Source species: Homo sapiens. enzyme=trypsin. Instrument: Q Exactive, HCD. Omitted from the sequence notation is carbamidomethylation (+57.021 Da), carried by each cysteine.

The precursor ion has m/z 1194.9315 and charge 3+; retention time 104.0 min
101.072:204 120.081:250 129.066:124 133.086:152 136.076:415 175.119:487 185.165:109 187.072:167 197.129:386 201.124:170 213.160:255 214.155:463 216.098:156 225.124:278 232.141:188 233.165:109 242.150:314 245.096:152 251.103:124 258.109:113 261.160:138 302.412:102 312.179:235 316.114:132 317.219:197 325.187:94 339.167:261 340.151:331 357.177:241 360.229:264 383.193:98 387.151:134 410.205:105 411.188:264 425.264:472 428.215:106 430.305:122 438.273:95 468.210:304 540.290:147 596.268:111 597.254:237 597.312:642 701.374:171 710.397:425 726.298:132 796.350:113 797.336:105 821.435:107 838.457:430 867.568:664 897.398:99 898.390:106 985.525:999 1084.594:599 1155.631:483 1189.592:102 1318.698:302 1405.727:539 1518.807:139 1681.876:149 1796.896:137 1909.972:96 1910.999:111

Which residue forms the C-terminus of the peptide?
R, arginine.

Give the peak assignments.
101.072 (a1) | 120.081 (immonium F) | 129.066 (int AG) | 136.076 (immonium Y) | 175.119 (y1) | 185.165 (int VL-CO) | 187.072 (int DA) | 201.124 (int LS) | 213.160 (int VL) | 214.155 (a2) | 216.098 (int SQ) | 225.124 (b2-NH3) | 242.150 (b2) | 251.103 (int SY) | 258.109 (int AGE) | 312.179 (y2) | 316.114 (int GEE) | 339.167 (b3-H2O) | 340.151 (b3-NH3) | 357.177 (b3) | 387.151 (int AGEE) | 410.205 (b4-H2O) | 411.188 (b4-NH3) | 425.264 (y3) | 428.215 (b4) | 468.210 (b5-NH3) | 540.290 (y4) | 596.268 (b6-H2O) | 597.254 (b6-NH3) | 597.312 (y5) | 710.397 (y6) | 726.298 (b7-NH3) | 796.350 (b8-H2O) | 797.336 (b8-NH3) | 821.435 (y7-NH3) | 838.457 (y7) | 897.398 (b9-H2O) | 898.390 (b9-NH3) | 985.525 (y8) | 1084.594 (y9) | 1155.631 (y10) | 1318.698 (y11) | 1405.727 (y12) | 1518.807 (y13) | 1681.876 (y14) | 1796.896 (y15) | 1909.972 (y16)

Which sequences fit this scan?
QLDAGEEATTTK(+114.04)SQVLDYLSYAVFQLGDLHR
Posterior probability: 99%

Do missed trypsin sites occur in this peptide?
Zero missed sites.